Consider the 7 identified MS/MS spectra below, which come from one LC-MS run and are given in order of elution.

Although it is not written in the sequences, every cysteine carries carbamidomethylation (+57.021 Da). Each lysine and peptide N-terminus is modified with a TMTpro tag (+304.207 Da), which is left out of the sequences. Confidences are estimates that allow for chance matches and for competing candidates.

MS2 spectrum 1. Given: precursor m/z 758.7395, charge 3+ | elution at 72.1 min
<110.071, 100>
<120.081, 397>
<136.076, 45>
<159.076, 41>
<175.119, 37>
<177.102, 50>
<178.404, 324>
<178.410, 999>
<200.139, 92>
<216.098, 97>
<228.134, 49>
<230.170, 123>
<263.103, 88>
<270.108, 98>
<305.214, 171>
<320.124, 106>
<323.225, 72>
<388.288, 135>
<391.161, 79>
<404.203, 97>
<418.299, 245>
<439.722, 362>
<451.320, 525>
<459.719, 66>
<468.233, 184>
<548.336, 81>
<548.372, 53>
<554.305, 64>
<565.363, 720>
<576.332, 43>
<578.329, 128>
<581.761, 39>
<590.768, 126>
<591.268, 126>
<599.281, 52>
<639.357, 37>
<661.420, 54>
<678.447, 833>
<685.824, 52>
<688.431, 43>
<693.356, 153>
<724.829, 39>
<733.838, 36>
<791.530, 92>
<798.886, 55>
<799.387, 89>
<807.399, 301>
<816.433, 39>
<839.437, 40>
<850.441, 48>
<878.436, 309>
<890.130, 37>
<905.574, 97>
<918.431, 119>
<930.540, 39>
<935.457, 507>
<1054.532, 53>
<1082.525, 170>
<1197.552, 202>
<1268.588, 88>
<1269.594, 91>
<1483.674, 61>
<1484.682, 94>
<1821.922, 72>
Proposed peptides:
1. LCDNAGFDATNILNK (almost certain)
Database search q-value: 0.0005
Annotation:
<110.071, 100> <n/a>
<120.081, 397> <Imm-F>
<136.076, 45> <n/a>
<159.076, 41> <n/a>
<175.119, 37> <n/a>
<177.102, 50> <n/a>
<178.404, 324> <n/a>
<178.410, 999> <n/a>
<200.139, 92> <NI-28 internal>
<216.098, 97> <TN internal>
<228.134, 49> <NI internal>
<230.170, 123> <n/a>
<263.103, 88> <FD internal>
<270.108, 98> <n/a>
<305.214, 171> <tag ion>
<320.124, 106> <GFD internal>
<323.225, 72> <n/a>
<388.288, 135> <n/a>
<391.161, 79> <AGFD internal>
<404.203, 97> <n/a>
<418.299, 245> <b1>
<439.722, 362> <n/a>
<451.320, 525> <y1>
<459.719, 66> <n/a>
<468.233, 184> <n/a>
<548.336, 81> <y2-17>
<548.372, 53> <n/a>
<554.305, 64> <n/a>
<565.363, 720> <y2>
<576.332, 43> <n/a>
<578.329, 128> <b2>
<581.761, 39> <n/a>
<590.768, 126> <n/a>
<591.268, 126> <n/a>
<599.281, 52> <n/a>
<639.357, 37> <n/a>
<661.420, 54> <y3-17>
<678.447, 833> <y3>
<685.824, 52> <n/a>
<688.431, 43> <n/a>
<693.356, 153> <b3>
<724.829, 39> <n/a>
<733.838, 36> <n/a>
<791.530, 92> <y4>
<798.886, 55> <n/a>
<799.387, 89> <n/a>
<807.399, 301> <b4>
<816.433, 39> <n/a>
<839.437, 40> <n/a>
<850.441, 48> <a5>
<878.436, 309> <b5>
<890.130, 37> <n/a>
<905.574, 97> <y5>
<918.431, 119> <b6-17>
<930.540, 39> <n/a>
<935.457, 507> <b6>
<1054.532, 53> <a7>
<1082.525, 170> <b7>
<1197.552, 202> <b8>
<1268.588, 88> <b9>
<1269.594, 91> <b9 M+1>
<1483.674, 61> <b11>
<1484.682, 94> <b11 M+1>
<1821.922, 72> <n/a>

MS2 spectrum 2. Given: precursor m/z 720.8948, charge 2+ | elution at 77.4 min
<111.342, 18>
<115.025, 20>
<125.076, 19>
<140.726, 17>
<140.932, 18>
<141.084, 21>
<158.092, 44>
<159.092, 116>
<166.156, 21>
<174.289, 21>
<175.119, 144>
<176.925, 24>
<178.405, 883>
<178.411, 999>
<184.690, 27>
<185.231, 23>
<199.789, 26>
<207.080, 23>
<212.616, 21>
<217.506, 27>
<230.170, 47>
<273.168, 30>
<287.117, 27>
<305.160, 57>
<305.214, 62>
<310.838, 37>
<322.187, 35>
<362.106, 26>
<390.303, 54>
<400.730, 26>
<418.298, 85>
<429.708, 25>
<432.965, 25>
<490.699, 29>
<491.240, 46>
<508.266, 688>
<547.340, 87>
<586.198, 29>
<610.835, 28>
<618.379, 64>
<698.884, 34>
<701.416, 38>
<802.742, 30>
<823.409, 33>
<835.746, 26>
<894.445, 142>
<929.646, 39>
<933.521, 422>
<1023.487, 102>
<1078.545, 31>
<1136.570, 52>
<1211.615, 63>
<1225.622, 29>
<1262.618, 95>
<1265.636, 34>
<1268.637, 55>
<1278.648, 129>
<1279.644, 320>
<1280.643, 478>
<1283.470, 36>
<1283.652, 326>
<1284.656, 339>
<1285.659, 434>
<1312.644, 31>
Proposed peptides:
1. LEATVDWFR (almost certain)
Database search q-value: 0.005
Annotation:
<111.342, 18> <n/a>
<115.025, 20> <n/a>
<125.076, 19> <n/a>
<140.726, 17> <n/a>
<140.932, 18> <n/a>
<141.084, 21> <n/a>
<158.092, 44> <y1-17>
<159.092, 116> <Imm-W>
<166.156, 21> <n/a>
<174.289, 21> <n/a>
<175.119, 144> <y1>
<176.925, 24> <n/a>
<178.405, 883> <n/a>
<178.411, 999> <n/a>
<184.690, 27> <n/a>
<185.231, 23> <n/a>
<199.789, 26> <n/a>
<207.080, 23> <n/a>
<212.616, 21> <n/a>
<217.506, 27> <n/a>
<230.170, 47> <n/a>
<273.168, 30> <n/a>
<287.117, 27> <n/a>
<305.160, 57> <y2-17>
<305.214, 62> <tag ion>
<310.838, 37> <n/a>
<322.187, 35> <y2>
<362.106, 26> <n/a>
<390.303, 54> <a1>
<400.730, 26> <n/a>
<418.298, 85> <b1>
<429.708, 25> <n/a>
<432.965, 25> <n/a>
<490.699, 29> <n/a>
<491.240, 46> <y3-17>
<508.266, 688> <y3>
<547.340, 87> <b2>
<586.198, 29> <n/a>
<610.835, 28> <n/a>
<618.379, 64> <b3>
<698.884, 34> <n/a>
<701.416, 38> <b4-18>
<802.742, 30> <n/a>
<823.409, 33> <y6>
<835.746, 26> <n/a>
<894.445, 142> <y7>
<929.646, 39> <n/a>
<933.521, 422> <b6>
<1023.487, 102> <y8>
<1078.545, 31> <n/a>
<1136.570, 52> <n/a>
<1211.615, 63> <n/a>
<1225.622, 29> <n/a>
<1262.618, 95> <n/a>
<1265.636, 34> <n/a>
<1268.637, 55> <n/a>
<1278.648, 129> <n/a>
<1279.644, 320> <n/a>
<1280.643, 478> <n/a>
<1283.470, 36> <n/a>
<1283.652, 326> <n/a>
<1284.656, 339> <n/a>
<1285.659, 434> <n/a>
<1312.644, 31> <n/a>

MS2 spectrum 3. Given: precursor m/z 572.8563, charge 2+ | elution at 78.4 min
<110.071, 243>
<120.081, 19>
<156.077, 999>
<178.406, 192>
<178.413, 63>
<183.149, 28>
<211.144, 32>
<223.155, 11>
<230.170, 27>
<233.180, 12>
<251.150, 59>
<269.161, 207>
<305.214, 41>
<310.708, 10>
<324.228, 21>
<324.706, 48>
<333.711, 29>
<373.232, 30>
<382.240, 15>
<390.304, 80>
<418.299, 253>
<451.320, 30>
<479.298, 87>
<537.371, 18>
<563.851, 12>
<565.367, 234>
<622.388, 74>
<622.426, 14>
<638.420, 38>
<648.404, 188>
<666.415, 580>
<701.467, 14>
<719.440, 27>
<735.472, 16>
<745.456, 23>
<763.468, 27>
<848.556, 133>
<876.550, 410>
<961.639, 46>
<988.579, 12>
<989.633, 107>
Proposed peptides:
1. IFTPLLH (almost certain)
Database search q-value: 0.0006
Annotation:
<110.071, 243> <Imm-H>
<120.081, 19> <Imm-F>
<156.077, 999> <y1>
<178.406, 192> <n/a>
<178.413, 63> <n/a>
<183.149, 28> <PL-28 internal>
<211.144, 32> <PL internal>
<223.155, 11> <n/a>
<230.170, 27> <n/a>
<233.180, 12> <n/a>
<251.150, 59> <y2-18>
<269.161, 207> <y2>
<305.214, 41> <tag ion>
<310.708, 10> <n/a>
<324.228, 21> <PLL internal>
<324.706, 48> <n/a>
<333.711, 29> <n/a>
<373.232, 30> <n/a>
<382.240, 15> <n/a>
<390.304, 80> <a1>
<418.299, 253> <b1>
<451.320, 30> <n/a>
<479.298, 87> <y4>
<537.371, 18> <a2>
<563.851, 12> <p-18^2>
<565.367, 234> <b2>
<622.388, 74> <n/a>
<622.426, 14> <n/a>
<638.420, 38> <a3>
<648.404, 188> <b3-18>
<666.415, 580> <b3>
<701.467, 14> <n/a>
<719.440, 27> <n/a>
<735.472, 16> <a4>
<745.456, 23> <b4-18>
<763.468, 27> <b4>
<848.556, 133> <a5>
<876.550, 410> <b5>
<961.639, 46> <a6>
<988.579, 12> <n/a>
<989.633, 107> <b6>

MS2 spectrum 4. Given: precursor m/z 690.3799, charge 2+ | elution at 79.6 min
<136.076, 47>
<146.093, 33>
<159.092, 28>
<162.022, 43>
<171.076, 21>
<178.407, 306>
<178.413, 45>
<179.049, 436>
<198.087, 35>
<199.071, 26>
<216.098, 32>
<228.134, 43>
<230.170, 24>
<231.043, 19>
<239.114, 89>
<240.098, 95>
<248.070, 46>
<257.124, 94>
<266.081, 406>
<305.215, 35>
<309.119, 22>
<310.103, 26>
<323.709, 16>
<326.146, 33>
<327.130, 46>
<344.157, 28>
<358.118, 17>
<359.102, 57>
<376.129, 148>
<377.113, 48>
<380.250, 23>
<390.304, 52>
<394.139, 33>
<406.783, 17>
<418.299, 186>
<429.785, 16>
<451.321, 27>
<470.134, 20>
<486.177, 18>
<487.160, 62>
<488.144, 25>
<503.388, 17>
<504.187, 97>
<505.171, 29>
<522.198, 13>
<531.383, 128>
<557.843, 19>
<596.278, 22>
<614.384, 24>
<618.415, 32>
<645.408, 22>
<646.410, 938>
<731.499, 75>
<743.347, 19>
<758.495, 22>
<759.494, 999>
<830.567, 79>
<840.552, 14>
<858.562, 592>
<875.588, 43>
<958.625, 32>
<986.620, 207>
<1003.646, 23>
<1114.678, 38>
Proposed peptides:
1. LLDLVQQSC (almost certain)
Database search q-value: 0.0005
Annotation:
<136.076, 47> <n/a>
<146.093, 33> <n/a>
<159.092, 28> <n/a>
<162.022, 43> <n/a>
<171.076, 21> <n/a>
<178.407, 306> <n/a>
<178.413, 45> <n/a>
<179.049, 436> <y1>
<198.087, 35> <QS-18 internal>
<199.071, 26> <n/a>
<216.098, 32> <QS internal>
<228.134, 43> <VQ internal>
<230.170, 24> <n/a>
<231.043, 19> <n/a>
<239.114, 89> <n/a>
<240.098, 95> <n/a>
<248.070, 46> <y2-18>
<257.124, 94> <QQ internal>
<266.081, 406> <y2>
<305.215, 35> <tag ion>
<309.119, 22> <n/a>
<310.103, 26> <n/a>
<323.709, 16> <n/a>
<326.146, 33> <QQS-18 internal>
<327.130, 46> <n/a>
<344.157, 28> <QQS internal>
<358.118, 17> <n/a>
<359.102, 57> <n/a>
<376.129, 148> <y3-18>
<377.113, 48> <y3-17>
<380.250, 23> <n/a>
<390.304, 52> <a1>
<394.139, 33> <y3>
<406.783, 17> <n/a>
<418.299, 186> <b1>
<429.785, 16> <n/a>
<451.321, 27> <n/a>
<470.134, 20> <n/a>
<486.177, 18> <n/a>
<487.160, 62> <n/a>
<488.144, 25> <n/a>
<503.388, 17> <a2>
<504.187, 97> <y4-18>
<505.171, 29> <y4-17>
<522.198, 13> <y4>
<531.383, 128> <b2>
<557.843, 19> <n/a>
<596.278, 22> <n/a>
<614.384, 24> <n/a>
<618.415, 32> <a3>
<645.408, 22> <n/a>
<646.410, 938> <b3>
<731.499, 75> <a4>
<743.347, 19> <n/a>
<758.495, 22> <n/a>
<759.494, 999> <b4>
<830.567, 79> <a5>
<840.552, 14> <b5-18>
<858.562, 592> <b5>
<875.588, 43> <n/a>
<958.625, 32> <a6>
<986.620, 207> <b6>
<1003.646, 23> <n/a>
<1114.678, 38> <b7>

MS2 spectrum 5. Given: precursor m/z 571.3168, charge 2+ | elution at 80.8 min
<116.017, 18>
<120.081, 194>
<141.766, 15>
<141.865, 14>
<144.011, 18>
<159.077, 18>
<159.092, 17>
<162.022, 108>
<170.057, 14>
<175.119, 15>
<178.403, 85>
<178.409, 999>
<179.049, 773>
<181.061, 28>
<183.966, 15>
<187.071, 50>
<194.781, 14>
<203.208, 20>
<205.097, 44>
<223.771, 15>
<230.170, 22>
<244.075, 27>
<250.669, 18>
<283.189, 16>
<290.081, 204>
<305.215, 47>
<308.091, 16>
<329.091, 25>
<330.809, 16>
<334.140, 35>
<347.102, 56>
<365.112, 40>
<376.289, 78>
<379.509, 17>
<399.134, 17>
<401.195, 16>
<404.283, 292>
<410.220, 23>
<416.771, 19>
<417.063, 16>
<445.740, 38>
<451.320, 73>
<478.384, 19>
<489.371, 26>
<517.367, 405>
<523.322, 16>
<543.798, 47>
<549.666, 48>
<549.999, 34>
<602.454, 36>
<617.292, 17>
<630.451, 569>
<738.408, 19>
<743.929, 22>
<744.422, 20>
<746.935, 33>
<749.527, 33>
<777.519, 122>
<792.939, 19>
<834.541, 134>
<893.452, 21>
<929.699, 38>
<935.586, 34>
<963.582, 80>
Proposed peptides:
1. VLLFGEC (almost certain)
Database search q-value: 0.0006
Annotation:
<116.017, 18> <n/a>
<120.081, 194> <Imm-F>
<141.766, 15> <n/a>
<141.865, 14> <n/a>
<144.011, 18> <n/a>
<159.077, 18> <GE-28 internal>
<159.092, 17> <n/a>
<162.022, 108> <n/a>
<170.057, 14> <n/a>
<175.119, 15> <n/a>
<178.403, 85> <n/a>
<178.409, 999> <n/a>
<179.049, 773> <y1>
<181.061, 28> <n/a>
<183.966, 15> <n/a>
<187.071, 50> <GE internal>
<194.781, 14> <n/a>
<203.208, 20> <n/a>
<205.097, 44> <FG internal>
<223.771, 15> <n/a>
<230.170, 22> <n/a>
<244.075, 27> <n/a>
<250.669, 18> <n/a>
<283.189, 16> <n/a>
<290.081, 204> <y2-18>
<305.215, 47> <tag ion>
<308.091, 16> <y2>
<329.091, 25> <n/a>
<330.809, 16> <n/a>
<334.140, 35> <FGE internal>
<347.102, 56> <y3-18>
<365.112, 40> <y3>
<376.289, 78> <a1>
<379.509, 17> <n/a>
<399.134, 17> <n/a>
<401.195, 16> <n/a>
<404.283, 292> <b1>
<410.220, 23> <n/a>
<416.771, 19> <n/a>
<417.063, 16> <n/a>
<445.740, 38> <n/a>
<451.320, 73> <n/a>
<478.384, 19> <n/a>
<489.371, 26> <a2>
<517.367, 405> <b2>
<523.322, 16> <n/a>
<543.798, 47> <n/a>
<549.666, 48> <n/a>
<549.999, 34> <n/a>
<602.454, 36> <a3>
<617.292, 17> <n/a>
<630.451, 569> <b3>
<738.408, 19> <n/a>
<743.929, 22> <n/a>
<744.422, 20> <n/a>
<746.935, 33> <n/a>
<749.527, 33> <a4>
<777.519, 122> <b4>
<792.939, 19> <n/a>
<834.541, 134> <b5>
<893.452, 21> <n/a>
<929.699, 38> <n/a>
<935.586, 34> <a6>
<963.582, 80> <b6>

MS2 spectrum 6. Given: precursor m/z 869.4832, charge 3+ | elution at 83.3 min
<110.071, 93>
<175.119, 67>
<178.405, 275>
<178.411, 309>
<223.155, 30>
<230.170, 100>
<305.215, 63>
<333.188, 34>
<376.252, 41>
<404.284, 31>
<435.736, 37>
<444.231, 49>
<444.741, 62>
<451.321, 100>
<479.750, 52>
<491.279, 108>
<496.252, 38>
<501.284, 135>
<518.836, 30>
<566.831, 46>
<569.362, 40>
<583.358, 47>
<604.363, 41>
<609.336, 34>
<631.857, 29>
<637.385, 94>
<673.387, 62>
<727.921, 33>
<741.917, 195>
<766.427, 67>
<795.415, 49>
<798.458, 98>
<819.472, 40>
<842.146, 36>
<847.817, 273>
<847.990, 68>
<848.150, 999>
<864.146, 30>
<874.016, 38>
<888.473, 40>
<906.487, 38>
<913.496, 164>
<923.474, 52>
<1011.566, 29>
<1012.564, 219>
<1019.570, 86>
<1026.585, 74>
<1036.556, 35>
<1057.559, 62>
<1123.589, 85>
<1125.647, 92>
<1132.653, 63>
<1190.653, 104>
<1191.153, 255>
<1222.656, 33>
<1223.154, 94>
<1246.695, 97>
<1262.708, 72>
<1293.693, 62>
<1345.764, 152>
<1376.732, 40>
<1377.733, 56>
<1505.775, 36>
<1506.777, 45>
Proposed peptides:
1. ADIKEM(+15.99)GLSLQWLYSAR as its M+1 isotope (almost certain)
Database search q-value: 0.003
Annotation:
<110.071, 93> <n/a>
<175.119, 67> <y1>
<178.405, 275> <n/a>
<178.411, 309> <n/a>
<223.155, 30> <n/a>
<230.170, 100> <n/a>
<305.215, 63> <tag ion>
<333.188, 34> <y3>
<376.252, 41> <b1>
<404.284, 31> <n/a>
<435.736, 37> <n/a>
<444.231, 49> <n/a>
<444.741, 62> <n/a>
<451.321, 100> <n/a>
<479.750, 52> <n/a>
<491.279, 108> <b2>
<496.252, 38> <y4>
<501.284, 135> <n/a>
<518.836, 30> <b4^2>
<566.831, 46> <n/a>
<569.362, 40> <n/a>
<583.358, 47> <b5^2>
<604.363, 41> <b3>
<609.336, 34> <y5>
<631.857, 29> <n/a>
<637.385, 94> <n/a>
<673.387, 62> <n/a>
<727.921, 33> <n/a>
<741.917, 195> <n/a>
<766.427, 67> <n/a>
<795.415, 49> <y6>
<798.458, 98> <n/a>
<819.472, 40> <n/a>
<842.146, 36> <n/a>
<847.817, 273> <p-64^3>
<847.990, 68> <n/a>
<848.150, 999> <p-64^3 M+1>
<864.146, 30> <n/a>
<874.016, 38> <n/a>
<888.473, 40> <n/a>
<906.487, 38> <n/a>
<913.496, 164> <n/a>
<923.474, 52> <y7>
<1011.566, 29> <n/a>
<1012.564, 219> <n/a>
<1019.570, 86> <n/a>
<1026.585, 74> <n/a>
<1036.556, 35> <y8>
<1057.559, 62> <n/a>
<1123.589, 85> <y9>
<1125.647, 92> <n/a>
<1132.653, 63> <n/a>
<1190.653, 104> <n/a>
<1191.153, 255> <n/a>
<1222.656, 33> <n/a>
<1223.154, 94> <n/a>
<1246.695, 97> <n/a>
<1262.708, 72> <n/a>
<1293.693, 62> <y11>
<1345.764, 152> <n/a>
<1376.732, 40> <y12-64>
<1377.733, 56> <y12-64 M+1>
<1505.775, 36> <y13-64>
<1506.777, 45> <y13-64 M+1>

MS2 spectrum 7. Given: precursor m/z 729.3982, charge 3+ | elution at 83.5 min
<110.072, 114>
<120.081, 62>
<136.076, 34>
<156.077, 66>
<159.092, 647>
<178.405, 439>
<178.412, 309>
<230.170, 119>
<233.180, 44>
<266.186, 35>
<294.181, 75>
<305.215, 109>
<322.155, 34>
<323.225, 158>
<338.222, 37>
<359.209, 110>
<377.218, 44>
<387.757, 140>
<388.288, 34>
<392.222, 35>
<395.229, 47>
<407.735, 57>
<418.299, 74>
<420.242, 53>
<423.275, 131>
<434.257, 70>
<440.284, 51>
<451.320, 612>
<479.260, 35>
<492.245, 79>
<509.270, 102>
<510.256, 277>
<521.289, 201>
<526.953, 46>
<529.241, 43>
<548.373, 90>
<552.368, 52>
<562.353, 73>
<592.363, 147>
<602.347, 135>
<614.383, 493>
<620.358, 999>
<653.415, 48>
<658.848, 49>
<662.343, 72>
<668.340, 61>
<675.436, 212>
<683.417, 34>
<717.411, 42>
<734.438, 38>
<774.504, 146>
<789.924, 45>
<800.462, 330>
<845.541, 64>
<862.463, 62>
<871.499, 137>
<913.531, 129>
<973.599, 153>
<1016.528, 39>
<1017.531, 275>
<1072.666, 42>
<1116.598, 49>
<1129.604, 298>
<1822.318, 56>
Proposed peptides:
1. ESVPPVTDWAWYK (almost certain)
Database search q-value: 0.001
Annotation:
<110.072, 114> <n/a>
<120.081, 62> <n/a>
<136.076, 34> <Imm-Y>
<156.077, 66> <n/a>
<159.092, 647> <Imm-W>
<178.405, 439> <n/a>
<178.412, 309> <n/a>
<230.170, 119> <n/a>
<233.180, 44> <n/a>
<266.186, 35> <n/a>
<294.181, 75> <VPP internal>
<305.215, 109> <tag ion>
<322.155, 34> <n/a>
<323.225, 158> <n/a>
<338.222, 37> <n/a>
<359.209, 110> <n/a>
<377.218, 44> <n/a>
<387.757, 140> <n/a>
<388.288, 34> <n/a>
<392.222, 35> <y3-17^2>
<395.229, 47> <PPVT internal>
<407.735, 57> <n/a>
<418.299, 74> <n/a>
<420.242, 53> <n/a>
<423.275, 131> <n/a>
<434.257, 70> <b1>
<440.284, 51> <n/a>
<451.320, 612> <y1>
<479.260, 35> <n/a>
<492.245, 79> <n/a>
<509.270, 102> <n/a>
<510.256, 277> <PPVTD internal>
<521.289, 201> <b2>
<526.953, 46> <n/a>
<529.241, 43> <n/a>
<548.373, 90> <n/a>
<552.368, 52> <n/a>
<562.353, 73> <n/a>
<592.363, 147> <a3>
<602.347, 135> <b3-18>
<614.383, 493> <y2>
<620.358, 999> <b3>
<653.415, 48> <n/a>
<658.848, 49> <n/a>
<662.343, 72> <n/a>
<668.340, 61> <n/a>
<675.436, 212> <n/a>
<683.417, 34> <n/a>
<717.411, 42> <b4>
<734.438, 38> <n/a>
<774.504, 146> <n/a>
<789.924, 45> <n/a>
<800.462, 330> <y3>
<845.541, 64> <n/a>
<862.463, 62> <n/a>
<871.499, 137> <y4>
<913.531, 129> <b6>
<973.599, 153> <n/a>
<1016.528, 39> <n/a>
<1017.531, 275> <n/a>
<1072.666, 42> <n/a>
<1116.598, 49> <n/a>
<1129.604, 298> <b8>
<1822.318, 56> <n/a>

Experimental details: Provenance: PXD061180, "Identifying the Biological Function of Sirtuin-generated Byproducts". Sample species: Homo sapiens. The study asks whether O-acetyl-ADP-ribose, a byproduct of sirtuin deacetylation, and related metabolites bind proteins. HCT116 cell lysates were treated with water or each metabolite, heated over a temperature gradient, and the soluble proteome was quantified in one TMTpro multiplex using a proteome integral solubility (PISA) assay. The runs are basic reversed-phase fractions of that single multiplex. Conditions of this sample: strain: HCT116; material: cell lysate; extract: soluble fraction after 48-58 °C heat gradient; multiplexed treatments: water control, O-acetyl-ADP-ribose, ADP-ribose, nicotinamide, NAD, AMP (1 mM each). The proteins were cleaved with trypsin. Precursors were fragmented using HCD; instrument: Orbitrap Fusion Lumos.